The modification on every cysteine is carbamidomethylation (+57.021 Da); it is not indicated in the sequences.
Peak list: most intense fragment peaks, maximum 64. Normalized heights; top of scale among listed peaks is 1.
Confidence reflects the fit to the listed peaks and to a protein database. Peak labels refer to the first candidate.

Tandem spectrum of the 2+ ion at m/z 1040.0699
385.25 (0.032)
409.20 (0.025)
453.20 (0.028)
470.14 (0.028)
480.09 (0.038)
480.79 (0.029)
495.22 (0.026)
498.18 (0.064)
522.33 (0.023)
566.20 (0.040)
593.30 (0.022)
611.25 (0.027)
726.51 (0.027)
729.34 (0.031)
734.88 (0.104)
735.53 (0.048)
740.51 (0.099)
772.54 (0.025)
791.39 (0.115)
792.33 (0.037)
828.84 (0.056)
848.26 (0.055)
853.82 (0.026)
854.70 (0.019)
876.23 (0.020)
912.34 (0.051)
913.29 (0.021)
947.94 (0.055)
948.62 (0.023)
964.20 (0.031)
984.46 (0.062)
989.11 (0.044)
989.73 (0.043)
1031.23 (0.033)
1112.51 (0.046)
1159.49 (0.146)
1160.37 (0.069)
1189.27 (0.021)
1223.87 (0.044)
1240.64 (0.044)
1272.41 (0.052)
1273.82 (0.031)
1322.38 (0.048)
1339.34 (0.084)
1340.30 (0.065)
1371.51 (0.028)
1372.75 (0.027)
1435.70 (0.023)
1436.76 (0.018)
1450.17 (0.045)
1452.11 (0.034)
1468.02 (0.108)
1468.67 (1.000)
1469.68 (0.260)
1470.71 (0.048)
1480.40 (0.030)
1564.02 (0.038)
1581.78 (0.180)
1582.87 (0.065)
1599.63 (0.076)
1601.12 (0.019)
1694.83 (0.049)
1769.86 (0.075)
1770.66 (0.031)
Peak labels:
ion	m/z
y6	740.51
y8	984.46
y9	1112.51
y10	1240.64
y12	1468.67
y12 2+	734.88
y13	1581.78
y13 2+	791.39
y14	1694.83
y16 2+	947.94
b4	385.25
b5	498.18
b6	611.25
b14	1599.63
b16	1769.86
a5	470.14
Likeliest peptide: ALAEILPMQKEDFIGIYK
Assignment confidence: firm, 99%
Theoretical neutral mass: 2078.1122 Da | Share of listed intensity explained: 49% | Bond coverage: 10 of 17 | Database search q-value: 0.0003 | Precursor neutral mass: 2078.125 Da

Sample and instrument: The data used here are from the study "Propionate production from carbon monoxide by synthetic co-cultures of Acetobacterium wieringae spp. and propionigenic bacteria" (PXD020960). The study's record names Acetobacterium wieringae and Anaerotignum neopropionicum DSM 3847. Conditions of this sample: strain: Acetobacterium wieringae strain JM + Anaerotignum neopropionicum DSM 3847; material: cell pellet; treatment: carbon monoxide with 20 mM acetate; medium: basal medium with 1 mM formate, 0.1 g/L yeast extract, 20 mM acetate, CO/N2/CO2 (50:30:20) headspace; time: day 4; extract: SDS lysate, in-gel trypsin digest; fraction: gel slice 1. Proteins were digested with trypsin. Spectra were recorded on LTQ Orbitrap using CID fragmentation. Fragment masses are of low resolution, good to about 0.5 m/z.